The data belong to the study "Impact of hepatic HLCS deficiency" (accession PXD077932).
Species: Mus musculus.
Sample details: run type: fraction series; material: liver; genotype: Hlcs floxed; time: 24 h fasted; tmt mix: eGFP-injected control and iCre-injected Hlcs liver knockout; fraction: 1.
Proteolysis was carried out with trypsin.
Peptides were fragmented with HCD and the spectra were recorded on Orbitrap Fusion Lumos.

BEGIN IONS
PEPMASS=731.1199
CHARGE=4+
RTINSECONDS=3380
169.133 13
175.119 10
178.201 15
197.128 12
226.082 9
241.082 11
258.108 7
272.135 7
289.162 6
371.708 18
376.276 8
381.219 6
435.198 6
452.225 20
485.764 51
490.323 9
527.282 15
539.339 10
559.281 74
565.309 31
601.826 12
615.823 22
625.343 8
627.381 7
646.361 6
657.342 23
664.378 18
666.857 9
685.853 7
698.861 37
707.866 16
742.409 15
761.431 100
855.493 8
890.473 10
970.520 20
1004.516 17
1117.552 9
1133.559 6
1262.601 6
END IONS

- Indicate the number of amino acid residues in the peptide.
  The peptide has 22 residues.

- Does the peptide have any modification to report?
  Yes, it is modified: a TMT 6/10/11-plex tag on the N-terminus and oxidation on M7.

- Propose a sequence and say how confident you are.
  [TMT6plex]-IFHDLDM[Oxidation]LTTVQEENEPVIYNR
Confidence: almost certain

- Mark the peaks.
  169.133	int PV-CO
175.119	y1
197.128	int PV
258.108	int QE
272.135	y2-NH3
289.162	y2
371.708	b4++
381.219	y6++
435.198	y3-NH3
452.225	y3
485.764	b6++
490.323	b2
559.281	b7++
565.309	y4
615.823	b8++
627.381	b3
657.342	b9-H2O++
664.378	y5
707.866	b10-H2O++
742.409	b4
761.431	y6
855.493	b5
890.473	y7
970.520	b6
1004.516	y8
1117.552	b7
1133.559	y9
1262.601	y10

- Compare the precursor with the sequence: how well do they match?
  The calculated m/z comes out at 731.1193, for an error of +0.9 ppm.

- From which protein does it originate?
  Serine beta-lactamase-like protein LACTB, mitochondrial (Lactb, Q9EP89), residues 354 to 375.

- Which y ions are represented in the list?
  y1, y2, y3, y4, y5, y6, y7, y8, y9 and y10.

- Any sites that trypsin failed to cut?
  Zero missed sites.